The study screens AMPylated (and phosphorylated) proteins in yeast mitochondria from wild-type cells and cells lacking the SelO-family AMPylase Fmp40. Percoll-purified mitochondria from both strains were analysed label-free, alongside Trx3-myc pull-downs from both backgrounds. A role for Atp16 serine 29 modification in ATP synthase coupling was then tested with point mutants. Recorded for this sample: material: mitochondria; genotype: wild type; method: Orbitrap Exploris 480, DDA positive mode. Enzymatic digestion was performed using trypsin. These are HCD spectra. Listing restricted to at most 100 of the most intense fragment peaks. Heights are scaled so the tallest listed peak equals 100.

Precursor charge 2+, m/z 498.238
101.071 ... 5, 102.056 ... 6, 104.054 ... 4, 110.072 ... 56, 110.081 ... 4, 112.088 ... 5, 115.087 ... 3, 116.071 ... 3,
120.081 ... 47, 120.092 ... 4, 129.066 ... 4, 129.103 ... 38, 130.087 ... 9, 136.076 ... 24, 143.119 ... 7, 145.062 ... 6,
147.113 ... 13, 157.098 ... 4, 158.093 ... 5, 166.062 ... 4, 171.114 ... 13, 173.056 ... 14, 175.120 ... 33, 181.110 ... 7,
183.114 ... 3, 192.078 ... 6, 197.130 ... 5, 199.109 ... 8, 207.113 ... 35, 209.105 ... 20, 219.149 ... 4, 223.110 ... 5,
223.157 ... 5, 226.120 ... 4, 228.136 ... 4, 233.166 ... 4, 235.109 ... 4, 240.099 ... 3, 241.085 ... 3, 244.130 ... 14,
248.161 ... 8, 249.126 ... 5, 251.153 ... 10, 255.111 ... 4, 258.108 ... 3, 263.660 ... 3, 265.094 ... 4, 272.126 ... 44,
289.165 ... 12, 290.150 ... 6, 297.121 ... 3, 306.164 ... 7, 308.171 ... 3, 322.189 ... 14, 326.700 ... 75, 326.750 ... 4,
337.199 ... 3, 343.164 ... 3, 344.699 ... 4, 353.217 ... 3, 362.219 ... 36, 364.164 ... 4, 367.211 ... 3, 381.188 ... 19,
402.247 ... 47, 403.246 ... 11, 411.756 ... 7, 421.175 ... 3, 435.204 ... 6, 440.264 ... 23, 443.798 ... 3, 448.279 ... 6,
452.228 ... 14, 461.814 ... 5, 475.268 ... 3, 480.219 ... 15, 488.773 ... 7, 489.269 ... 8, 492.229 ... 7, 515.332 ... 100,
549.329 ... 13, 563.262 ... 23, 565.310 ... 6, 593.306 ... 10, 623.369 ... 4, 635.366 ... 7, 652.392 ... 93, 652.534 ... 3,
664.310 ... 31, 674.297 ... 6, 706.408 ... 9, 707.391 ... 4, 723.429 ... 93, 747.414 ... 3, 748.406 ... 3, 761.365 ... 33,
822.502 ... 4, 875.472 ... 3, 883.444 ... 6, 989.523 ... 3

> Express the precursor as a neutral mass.
994.461 Da, which is the difference m/z − 1.00728 multiplied by 2.

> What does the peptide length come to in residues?
A total of 9 residues.

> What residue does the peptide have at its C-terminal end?
It is arginine (R).

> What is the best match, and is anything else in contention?
1) SFPTAGEMR [99%]

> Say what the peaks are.
175.120 -> y1 | 306.164 -> y2 | 435.204 -> y3 | 492.229 -> y4 | 563.262 -> y5 | 664.310 -> y6 | 761.365 -> y7 | 381.188 -> y7(2+) | 235.109 -> b2 | 158.093 -> y1-NH3 | 207.113 -> a2 | 102.056 -> imm(E) | 104.054 -> imm(M) | 112.088 -> imm(R-NH3) | 120.081 -> imm(F)

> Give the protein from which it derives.
Putative mitochondrial carrier protein PET8 (PET8, P38921), residues 275 to 283.

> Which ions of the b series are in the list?
b2.

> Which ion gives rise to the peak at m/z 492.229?
m/z 492.229 represents y4, namely the last 4 residues (GEMR), charge 1+.